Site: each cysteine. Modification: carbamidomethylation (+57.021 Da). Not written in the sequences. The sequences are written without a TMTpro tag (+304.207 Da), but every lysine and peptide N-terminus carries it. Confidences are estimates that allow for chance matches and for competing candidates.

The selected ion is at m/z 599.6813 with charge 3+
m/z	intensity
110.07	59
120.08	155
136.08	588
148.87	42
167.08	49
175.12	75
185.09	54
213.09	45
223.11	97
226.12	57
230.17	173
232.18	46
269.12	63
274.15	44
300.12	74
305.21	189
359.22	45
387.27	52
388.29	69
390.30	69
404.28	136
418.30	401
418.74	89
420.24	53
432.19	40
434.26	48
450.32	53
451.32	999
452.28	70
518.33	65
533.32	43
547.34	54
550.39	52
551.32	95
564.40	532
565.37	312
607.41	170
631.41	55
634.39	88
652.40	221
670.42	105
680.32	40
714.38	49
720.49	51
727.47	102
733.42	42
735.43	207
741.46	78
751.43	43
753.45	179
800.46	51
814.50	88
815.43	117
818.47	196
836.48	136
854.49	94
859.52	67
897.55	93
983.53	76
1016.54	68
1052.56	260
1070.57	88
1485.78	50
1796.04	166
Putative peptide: IFSTTESYLK, 99%
Modified residues: only the fixed ones
Molecular formula: C71[13C]14H135N13[15N]4O24
Matched intensity: 59%
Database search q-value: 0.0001
Taxon: Mus musculus
Neutral mass: 1796.022 Da
Residues the ladder does not order: none
Peak identities:
120.08,immonium F
136.08,immonium Y
305.21,cleaved tag
390.30,a1
418.30,b1
451.32,y1
564.40,y2
565.37,b2
634.39,b3-H2O
652.40,b3
727.47,y3
735.43,b4-H2O
753.45,b4
814.50,y4
836.48,b5-H2O
854.49,b5
983.53,b6
1052.56,b7-H2O
1070.57,b7

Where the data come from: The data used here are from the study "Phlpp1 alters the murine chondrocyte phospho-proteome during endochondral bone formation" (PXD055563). The origin of the sample is Mus musculus. Sample conditions: material: chondrocytes; extract: total protein (unenriched); fraction: 04. The peptides come from proteins digested with trypsin. Source instrument: Orbitrap Fusion Lumos.